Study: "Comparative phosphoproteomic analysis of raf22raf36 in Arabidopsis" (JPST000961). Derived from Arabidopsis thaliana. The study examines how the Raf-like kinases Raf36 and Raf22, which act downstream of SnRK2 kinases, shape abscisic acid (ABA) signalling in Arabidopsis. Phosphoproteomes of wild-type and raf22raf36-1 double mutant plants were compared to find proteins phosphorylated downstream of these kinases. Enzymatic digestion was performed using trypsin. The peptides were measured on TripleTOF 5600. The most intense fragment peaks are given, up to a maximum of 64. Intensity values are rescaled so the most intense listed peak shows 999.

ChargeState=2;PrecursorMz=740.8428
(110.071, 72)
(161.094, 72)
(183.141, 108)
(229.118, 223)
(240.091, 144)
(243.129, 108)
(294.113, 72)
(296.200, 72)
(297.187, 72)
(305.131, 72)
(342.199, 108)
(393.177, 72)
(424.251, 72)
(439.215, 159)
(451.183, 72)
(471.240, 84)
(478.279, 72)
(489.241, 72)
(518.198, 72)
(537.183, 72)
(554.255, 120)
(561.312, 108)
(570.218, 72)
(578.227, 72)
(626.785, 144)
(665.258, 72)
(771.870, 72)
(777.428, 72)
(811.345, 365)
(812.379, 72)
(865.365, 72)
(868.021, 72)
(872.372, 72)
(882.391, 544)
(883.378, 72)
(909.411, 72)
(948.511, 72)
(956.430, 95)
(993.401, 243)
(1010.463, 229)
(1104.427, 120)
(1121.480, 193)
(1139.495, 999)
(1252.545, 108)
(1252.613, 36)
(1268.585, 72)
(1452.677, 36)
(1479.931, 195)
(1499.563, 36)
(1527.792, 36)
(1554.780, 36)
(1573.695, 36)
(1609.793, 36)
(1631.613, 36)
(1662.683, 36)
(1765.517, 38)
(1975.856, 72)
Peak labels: y3 at 439.215, y4 at 554.255, y6 at 811.345, y7 at 882.391, y9 at 1139.495, y10 at 1252.545, y10^2+ at 626.785, b2 at 229.118, b3 at 342.199, b4 at 471.240, y7-NH3 at 865.365, y8-NH3 at 993.401, y9-H2O at 1121.480
Peptide: N(+0.98)LIEQAEQDYEK (0.98)
PTMs: deamidation on N1
Elemental formula: C63H97N15O26
Monoisotopic mass: 1479.6729 Da
Share of listed intensity explained: 50%
Backbone bonds with an ion: 7 of 11
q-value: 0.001
Observed mass: 1479.671 Da
Stretches of unproven order: N1-L2, E7-Q8, Y10-K12